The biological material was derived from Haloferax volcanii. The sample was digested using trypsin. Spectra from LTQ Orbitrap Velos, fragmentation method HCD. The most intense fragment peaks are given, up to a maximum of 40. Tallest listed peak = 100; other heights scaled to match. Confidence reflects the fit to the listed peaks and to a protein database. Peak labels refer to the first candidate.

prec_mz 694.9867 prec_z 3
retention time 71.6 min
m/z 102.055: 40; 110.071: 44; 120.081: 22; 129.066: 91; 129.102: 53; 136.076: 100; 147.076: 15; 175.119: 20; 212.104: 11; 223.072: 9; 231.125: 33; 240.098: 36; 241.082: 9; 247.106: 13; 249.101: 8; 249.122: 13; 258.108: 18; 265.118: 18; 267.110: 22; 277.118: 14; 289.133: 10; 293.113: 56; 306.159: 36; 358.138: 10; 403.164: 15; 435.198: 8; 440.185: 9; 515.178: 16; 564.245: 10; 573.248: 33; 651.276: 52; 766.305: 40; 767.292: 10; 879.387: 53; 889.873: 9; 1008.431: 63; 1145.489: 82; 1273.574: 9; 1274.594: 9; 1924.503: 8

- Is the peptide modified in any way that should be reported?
  No modifications to list.

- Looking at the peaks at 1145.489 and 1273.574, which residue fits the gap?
  The separation is 128.085, consistent with lysine (K) at residue mass 128.095.

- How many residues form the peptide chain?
  16 residues.

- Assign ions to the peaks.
  102.055: a1
110.071: immonium H
120.081: immonium F
136.076: immonium Y
175.119: y1
240.098: b2-18
241.082: b2-17
249.122: internal-EF-28
258.108: b2
265.118: internal-YE-28
267.110: internal-HE
277.118: internal-EF
289.133: y2-17
293.113: internal-YE
306.159: y2
403.164: b3-18
435.198: y3
440.185: internal-YEF
564.245: y4
573.248: y9^2
651.276: y5
766.305: y6
879.387: y7
1008.431: y8
1145.489: y9
1273.574: y10

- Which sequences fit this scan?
  EQYEFLKHELDSEEMR - 0.99

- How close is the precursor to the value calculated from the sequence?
  From the calculated m/z, 694.9861, an error of +0.9 ppm follows.

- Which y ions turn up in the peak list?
  y1, y2, y3, y4, y5, y6, y7, y8, y9 and y10.

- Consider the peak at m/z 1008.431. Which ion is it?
  The m/z 1008.431 peak is y8, meaning the last 8 residues (ELDSEEMR), charge 1+.

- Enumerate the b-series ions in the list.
  b2.